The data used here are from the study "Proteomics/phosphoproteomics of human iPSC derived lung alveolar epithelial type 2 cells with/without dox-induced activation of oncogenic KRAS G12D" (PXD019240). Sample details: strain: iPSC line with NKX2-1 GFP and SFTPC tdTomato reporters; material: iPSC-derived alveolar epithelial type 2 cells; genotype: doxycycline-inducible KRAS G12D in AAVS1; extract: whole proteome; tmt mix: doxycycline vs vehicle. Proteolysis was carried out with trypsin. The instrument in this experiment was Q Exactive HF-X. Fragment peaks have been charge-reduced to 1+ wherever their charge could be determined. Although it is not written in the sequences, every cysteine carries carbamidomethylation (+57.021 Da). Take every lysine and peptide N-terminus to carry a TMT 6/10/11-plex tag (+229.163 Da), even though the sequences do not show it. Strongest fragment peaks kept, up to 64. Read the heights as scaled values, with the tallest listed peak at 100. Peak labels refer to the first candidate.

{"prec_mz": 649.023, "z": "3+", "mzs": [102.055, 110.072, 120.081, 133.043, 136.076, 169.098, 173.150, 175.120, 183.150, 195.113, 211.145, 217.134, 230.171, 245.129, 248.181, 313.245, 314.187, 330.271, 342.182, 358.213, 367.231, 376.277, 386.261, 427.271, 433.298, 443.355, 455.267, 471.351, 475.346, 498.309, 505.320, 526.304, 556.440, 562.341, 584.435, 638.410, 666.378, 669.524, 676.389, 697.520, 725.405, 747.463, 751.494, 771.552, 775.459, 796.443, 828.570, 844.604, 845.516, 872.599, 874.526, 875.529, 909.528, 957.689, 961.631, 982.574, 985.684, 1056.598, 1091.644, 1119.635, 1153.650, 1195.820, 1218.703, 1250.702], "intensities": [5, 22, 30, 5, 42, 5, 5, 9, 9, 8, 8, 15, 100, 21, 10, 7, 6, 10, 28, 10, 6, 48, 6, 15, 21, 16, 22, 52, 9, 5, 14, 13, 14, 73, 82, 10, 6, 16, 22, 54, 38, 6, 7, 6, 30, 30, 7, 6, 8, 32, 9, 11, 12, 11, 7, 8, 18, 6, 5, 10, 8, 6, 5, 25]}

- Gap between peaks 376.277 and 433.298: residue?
  Measured gap 57.021 versus residue mass 57.021: a match to glycine (G).

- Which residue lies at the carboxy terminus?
  That is lysine (K).

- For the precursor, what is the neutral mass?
  Evaluating 3 × (m/z − 1.00728) gives 1944.047 Da.

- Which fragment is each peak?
  376.277 -> y1, 433.298 -> y2, 562.341 -> y3, 676.389 -> b4, 775.459 -> b5, 874.526 -> b6, 747.463 -> a5, 102.055 -> immonium E, 120.081 -> immonium F, 133.043 -> immonium C(cam), 136.076 -> immonium Y, 230.171 -> intact tag

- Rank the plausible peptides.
  IEFGVVYSCVEGK
Estimated confidence: almost certain, 99%

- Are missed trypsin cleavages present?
  No missed cleavages.

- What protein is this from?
  Inositol monophosphatase 1 (IMPA1, P29218), residues 117 to 129.

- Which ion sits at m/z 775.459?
  Identity of m/z 775.459: b5 - the first 5 residues (IEFGV), charge 1+.